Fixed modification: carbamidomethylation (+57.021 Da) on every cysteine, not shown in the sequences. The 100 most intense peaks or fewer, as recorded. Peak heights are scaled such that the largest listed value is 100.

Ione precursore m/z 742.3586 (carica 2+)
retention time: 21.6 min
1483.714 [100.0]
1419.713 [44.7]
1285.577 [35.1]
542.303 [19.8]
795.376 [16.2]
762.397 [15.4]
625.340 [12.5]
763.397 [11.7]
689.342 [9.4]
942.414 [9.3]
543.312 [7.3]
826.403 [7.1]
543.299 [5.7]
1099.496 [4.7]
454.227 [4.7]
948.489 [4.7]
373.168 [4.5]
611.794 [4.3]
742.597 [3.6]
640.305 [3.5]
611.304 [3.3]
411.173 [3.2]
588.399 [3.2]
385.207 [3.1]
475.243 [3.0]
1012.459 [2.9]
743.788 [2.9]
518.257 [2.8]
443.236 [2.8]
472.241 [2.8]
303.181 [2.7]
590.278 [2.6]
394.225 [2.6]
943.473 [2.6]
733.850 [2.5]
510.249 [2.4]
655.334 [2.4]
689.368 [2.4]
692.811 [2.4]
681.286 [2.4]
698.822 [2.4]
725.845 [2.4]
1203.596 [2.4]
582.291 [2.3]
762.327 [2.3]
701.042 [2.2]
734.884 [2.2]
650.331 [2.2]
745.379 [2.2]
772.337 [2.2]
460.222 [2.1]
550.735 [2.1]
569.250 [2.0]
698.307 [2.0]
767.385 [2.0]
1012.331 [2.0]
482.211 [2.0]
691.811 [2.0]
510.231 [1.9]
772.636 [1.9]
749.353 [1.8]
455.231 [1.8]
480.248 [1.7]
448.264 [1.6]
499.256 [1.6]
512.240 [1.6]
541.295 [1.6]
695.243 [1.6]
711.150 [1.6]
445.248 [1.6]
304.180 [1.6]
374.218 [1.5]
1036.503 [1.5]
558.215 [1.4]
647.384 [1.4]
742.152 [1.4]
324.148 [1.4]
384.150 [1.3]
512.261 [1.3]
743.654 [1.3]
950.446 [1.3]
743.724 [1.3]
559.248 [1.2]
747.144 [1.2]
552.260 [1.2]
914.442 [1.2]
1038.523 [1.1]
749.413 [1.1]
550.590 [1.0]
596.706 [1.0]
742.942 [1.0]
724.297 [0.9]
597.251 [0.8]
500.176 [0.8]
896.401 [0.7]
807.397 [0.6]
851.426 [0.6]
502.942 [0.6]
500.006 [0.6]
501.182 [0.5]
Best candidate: VVDASWHM(+15.99)PAAQR, probability 99%
Mods: oxidation on M8
Molecular formula: C64H98N20O19S
Theoretical neutral mass: 1482.7038 Da
Precursor mass error: -0.8 ppm
Matched intensity: 58%
Bond coverage: 9 of 12
Organism: Caulobacter vibrioides
Order not shown by the fragments: D3-A4, Q12-R13
Ion assignments: 303.181 (y2), 374.218 (y3), 385.207 (b4), 445.248 (y4), 454.227 (b5-H2O), 455.231 (b5-H2O 13C), 472.241 (b5), 542.303 (y5), 558.215 (int SWHM(+15.99)), 625.340 (y6-CH4SO), 640.305 (b6-H2O), 689.342 (y6), 733.850 (parent-NH3 2+), 762.397 (y7-CH4SO), 763.397 (y7-CH4SO 13C), 767.385 (a7), 795.376 (b7), 826.403 (y7), 942.414 (b8), 1012.459 (y8), 1099.496 (y9), 1285.577 (y11), 1483.714 (parent)

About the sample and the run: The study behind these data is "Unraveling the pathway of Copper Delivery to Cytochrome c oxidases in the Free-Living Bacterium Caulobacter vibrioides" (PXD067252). The analysed material came from Caulobacter vibrioides NA1000. Conditions of this sample: strain: NA1000; material: whole cells. The digesting enzyme was trypsin. The data come from timsTOF Pro.